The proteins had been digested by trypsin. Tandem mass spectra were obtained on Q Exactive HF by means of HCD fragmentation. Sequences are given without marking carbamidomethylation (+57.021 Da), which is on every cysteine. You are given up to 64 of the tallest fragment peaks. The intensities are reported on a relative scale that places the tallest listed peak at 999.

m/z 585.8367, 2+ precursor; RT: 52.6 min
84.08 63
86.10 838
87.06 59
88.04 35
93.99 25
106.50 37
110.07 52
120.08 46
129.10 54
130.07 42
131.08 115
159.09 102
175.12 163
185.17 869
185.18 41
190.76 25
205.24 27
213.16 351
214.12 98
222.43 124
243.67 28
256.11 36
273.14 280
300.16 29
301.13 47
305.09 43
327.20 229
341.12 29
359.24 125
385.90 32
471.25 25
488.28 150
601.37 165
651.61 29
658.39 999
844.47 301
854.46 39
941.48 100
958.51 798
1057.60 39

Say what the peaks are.
175.12 [y1], 359.24 [y3], 488.28 [y4], 601.37 [y5], 658.39 [y6], 844.47 [y7], 958.51 [y8], 213.16 [b2], 327.20 [b3], 941.48 [y8-NH3], 185.17 [a2], 214.12 [internal-VN], 273.14 [internal-NW-CO], 300.16 [internal-GLE], 301.13 [internal-NW], 86.10 [L/I immonium], 87.06 [N immonium], 159.09 [W immonium]

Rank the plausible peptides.
LVNWGLELAR
Chance of being right: 0.99
Competing matches: none close

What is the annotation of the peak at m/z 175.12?
m/z: 175.12 | Ion: y1 | Description: the last residue (R), charge 1+